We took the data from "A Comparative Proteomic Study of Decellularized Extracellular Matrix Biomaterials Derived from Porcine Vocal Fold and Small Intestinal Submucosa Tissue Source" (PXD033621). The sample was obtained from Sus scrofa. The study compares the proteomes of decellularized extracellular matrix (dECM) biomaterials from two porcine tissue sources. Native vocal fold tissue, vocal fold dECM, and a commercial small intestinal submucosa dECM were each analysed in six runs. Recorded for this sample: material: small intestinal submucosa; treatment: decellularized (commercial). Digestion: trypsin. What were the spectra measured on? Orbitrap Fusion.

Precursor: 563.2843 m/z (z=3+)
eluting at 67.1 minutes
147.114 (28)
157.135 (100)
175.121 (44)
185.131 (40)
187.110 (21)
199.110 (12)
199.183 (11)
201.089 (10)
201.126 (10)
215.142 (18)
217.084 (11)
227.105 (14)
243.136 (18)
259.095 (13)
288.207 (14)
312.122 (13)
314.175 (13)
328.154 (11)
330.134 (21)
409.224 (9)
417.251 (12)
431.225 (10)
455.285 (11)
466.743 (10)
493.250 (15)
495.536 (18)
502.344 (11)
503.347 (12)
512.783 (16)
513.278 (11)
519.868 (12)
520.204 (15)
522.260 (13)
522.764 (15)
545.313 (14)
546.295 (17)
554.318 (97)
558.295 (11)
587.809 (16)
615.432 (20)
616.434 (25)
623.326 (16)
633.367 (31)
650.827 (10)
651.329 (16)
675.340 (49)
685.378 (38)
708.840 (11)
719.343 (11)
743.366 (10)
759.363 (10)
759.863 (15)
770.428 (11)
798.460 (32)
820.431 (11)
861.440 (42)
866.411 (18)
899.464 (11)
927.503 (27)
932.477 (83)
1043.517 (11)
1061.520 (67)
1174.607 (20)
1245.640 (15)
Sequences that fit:
- ALEEALEAK(+58.01)EELER (prob. 75%)
Measured neutral mass: 1686.831 Da
What each peak is:
y1	175.121
y3	417.251
y4	546.295
y5	675.340
y6	861.440
y6(2+)	431.225
y7	932.477
y7(2+)	466.743
y8	1061.520
y9	1174.607
y9(2+)	587.809
y10	1245.640
y10(2+)	623.326
b2	185.131
b3	314.175
y8-H2O	1043.517
y8-H2O(2+)	522.260
y12-H2O(2+)	743.366
a2	157.135
int(EA)	201.089
int(LE-CO)	215.142
int(LE)	243.136
int(EE)	259.095
int(EEA-H2O)	312.122
int(EEA)	330.134
y8-H2O(2+) 13C	522.764